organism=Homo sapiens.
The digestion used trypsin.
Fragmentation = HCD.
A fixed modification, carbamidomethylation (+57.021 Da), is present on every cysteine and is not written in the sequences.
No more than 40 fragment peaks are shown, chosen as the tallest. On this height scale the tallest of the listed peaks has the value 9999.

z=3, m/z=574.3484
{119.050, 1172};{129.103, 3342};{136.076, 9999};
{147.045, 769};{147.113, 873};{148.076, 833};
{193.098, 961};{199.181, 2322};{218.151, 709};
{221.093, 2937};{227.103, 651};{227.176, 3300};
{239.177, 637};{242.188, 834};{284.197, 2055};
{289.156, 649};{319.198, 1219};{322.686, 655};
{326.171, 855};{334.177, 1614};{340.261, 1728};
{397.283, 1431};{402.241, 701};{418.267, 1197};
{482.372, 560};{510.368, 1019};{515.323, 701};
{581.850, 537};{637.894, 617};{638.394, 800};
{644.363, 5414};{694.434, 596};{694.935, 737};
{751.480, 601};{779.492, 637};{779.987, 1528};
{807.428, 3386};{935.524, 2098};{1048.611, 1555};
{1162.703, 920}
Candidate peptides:
1. YGLLLLLKYPEVTAK [99%]
Modifications: none | Elemental formula: C84H137N17O21 | Cleavages seen: 12 of 14 | Source protein: Cytochrome P450 2C18 (CYP2C18, P33260) | Protein positions: 308-322 | Residues the ladder does not order: P10-E11
Annotated peaks:
y1: 147.113
y2: 218.151
y3: 319.198
y4: 418.267
y6: 644.363
y6²⁺: 322.686
y7: 807.428
y8: 935.524
y9: 1048.611
y11²⁺: 637.894
y12²⁺: 694.434
y14²⁺: 779.492
b2: 221.093
b3: 334.177
y1-H2O: 129.103
a2: 193.098
int(LL-CO): 199.181
int(PE): 227.103
int(LL): 227.176
int(LK): 242.188
int(GLL): 284.197
int(PEV): 326.171
int(LLL): 340.261
int(GLLL): 397.283
imm. Y: 136.076
y11²⁺ iso1: 638.394
y12²⁺ iso1: 694.935